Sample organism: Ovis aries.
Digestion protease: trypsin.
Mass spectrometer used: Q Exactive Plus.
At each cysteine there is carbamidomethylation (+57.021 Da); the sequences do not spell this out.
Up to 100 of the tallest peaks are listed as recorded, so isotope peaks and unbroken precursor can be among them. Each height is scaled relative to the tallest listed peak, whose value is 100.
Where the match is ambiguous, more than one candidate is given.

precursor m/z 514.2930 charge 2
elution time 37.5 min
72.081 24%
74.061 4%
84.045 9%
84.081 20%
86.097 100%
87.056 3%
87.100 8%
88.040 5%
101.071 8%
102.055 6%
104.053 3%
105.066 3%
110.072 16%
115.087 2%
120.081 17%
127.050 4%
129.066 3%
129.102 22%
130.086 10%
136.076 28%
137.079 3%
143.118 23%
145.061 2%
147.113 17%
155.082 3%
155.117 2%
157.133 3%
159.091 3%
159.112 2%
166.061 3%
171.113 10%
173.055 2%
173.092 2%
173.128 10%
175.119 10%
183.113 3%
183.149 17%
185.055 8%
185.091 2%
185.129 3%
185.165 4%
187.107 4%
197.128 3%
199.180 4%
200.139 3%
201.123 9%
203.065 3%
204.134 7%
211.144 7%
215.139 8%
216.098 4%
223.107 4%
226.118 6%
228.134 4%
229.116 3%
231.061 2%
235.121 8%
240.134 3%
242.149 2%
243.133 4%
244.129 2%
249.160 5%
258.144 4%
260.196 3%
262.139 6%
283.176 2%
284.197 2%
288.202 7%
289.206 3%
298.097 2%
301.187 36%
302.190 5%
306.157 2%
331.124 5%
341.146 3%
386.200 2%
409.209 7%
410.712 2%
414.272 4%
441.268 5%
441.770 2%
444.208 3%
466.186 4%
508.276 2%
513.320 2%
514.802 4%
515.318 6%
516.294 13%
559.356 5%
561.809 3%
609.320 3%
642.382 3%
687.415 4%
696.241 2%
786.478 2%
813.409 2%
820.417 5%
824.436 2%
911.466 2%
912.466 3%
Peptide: GLSQDLLPGK, almost certain, 99%
Monoisotopic mass: 1026.5710 Da
Explained intensity: 45%
Bonds covered: 7 of 9
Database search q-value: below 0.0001
Measured neutral mass: 1026.571 Da
Order not fixed by the main ion series: G1-L2, D5-L6
Peak identities: 84.045 immonium Q-NH3; 84.081 immonium K-NH3; 86.097 immonium L/I; 87.100 immonium L/I iso1; 88.040 immonium D; 101.071 immonium Q; 129.102 y(1)-H2O; 130.086 y(1)-NH3; 143.118 a(2); 147.113 y(1); 171.113 b(2); 187.107 y(2)-NH3; 204.134 y(2); 240.134 b(3)-H2O; 258.144 b(3); 283.176 y(3)-H2O; 301.187 y(3); 302.190 y(3) iso1; 331.124 internal SQD; 386.200 b(4); 414.272 y(4); 444.208 internal LSQD; 642.382 y(6)
Likely also present: DDPHACYATVFDK [z=3] - 231.061 b(2); 262.139 y(2); 409.209 y(3); 508.276 y(4); 609.320 y(5); 696.241 b(6)